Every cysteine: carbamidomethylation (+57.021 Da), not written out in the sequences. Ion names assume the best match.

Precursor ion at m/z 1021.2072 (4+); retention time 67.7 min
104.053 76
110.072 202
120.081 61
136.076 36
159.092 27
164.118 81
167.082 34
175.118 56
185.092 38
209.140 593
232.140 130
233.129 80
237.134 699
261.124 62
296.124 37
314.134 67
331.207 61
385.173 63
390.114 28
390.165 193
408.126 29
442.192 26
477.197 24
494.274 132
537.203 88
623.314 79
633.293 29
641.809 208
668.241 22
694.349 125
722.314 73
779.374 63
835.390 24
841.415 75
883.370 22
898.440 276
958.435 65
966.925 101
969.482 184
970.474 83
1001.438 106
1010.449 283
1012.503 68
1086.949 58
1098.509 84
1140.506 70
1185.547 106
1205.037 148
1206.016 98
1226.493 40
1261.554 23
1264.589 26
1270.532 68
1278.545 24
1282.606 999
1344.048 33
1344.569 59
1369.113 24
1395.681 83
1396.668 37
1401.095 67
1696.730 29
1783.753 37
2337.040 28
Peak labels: y1 at 175.118; y2 at 232.140; y3 at 331.207; y4 at 494.274; y5 at 623.314; y6 at 694.349; y7 at 841.415; y8 at 898.440; y9 at 969.482; y10 at 1098.509; y11 at 1185.547; y12 at 1282.606; y12^2 at 641.809; y13 at 1395.681; b2 at 237.134; b9 at 958.435; b17^2 at 966.925; b18^2 at 1010.449; b20^2 at 1140.506; b21^2 at 1205.037; b22^2 at 1278.545; b23^2 at 1344.048; y12-H2O at 1264.589; y12-NH3^2 at 633.293; b18-H2O^2 at 1001.438; a2 at 209.140; internal SP-H2O at 167.082; internal SP at 185.092; internal PY-CO at 233.129; internal PY at 261.124; internal PSE-H2O at 296.124; internal PSE at 314.134; internal PSEA at 385.173; internal EM[+15.9949]M-H2O at 390.114; internal PYE at 390.165; internal EM[+15.9949]M at 408.126; internal PSEAG at 442.192; internal SPYE at 477.197; internal PYEM[+15.9949] at 537.203; internal PYEM[+15.9949]M at 668.241; M immonium at 104.053; H immonium at 110.072; F immonium at 120.081; Y immonium at 136.076
Match: HVPGASFFDIEECRDTASPYEM[+15.9949]MLPSEAGFAEYVGR
Est. probability: 60%
Could also be: HVPGASFFDIEECRDTASPYEMM[+15.9949]LPSEAGFAEYVGR 40%
Localization is not certain.
Observed mass: 4080.800 Da

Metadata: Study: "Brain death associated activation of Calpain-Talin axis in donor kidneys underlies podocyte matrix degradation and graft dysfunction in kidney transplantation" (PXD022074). Sample from Homo sapiens. Experimental condition: run type: fraction series; material: kidney cortex biopsy, pooled; fraction: gel slice 17. Protease: trypsin. MS instrument: Q Exactive HF.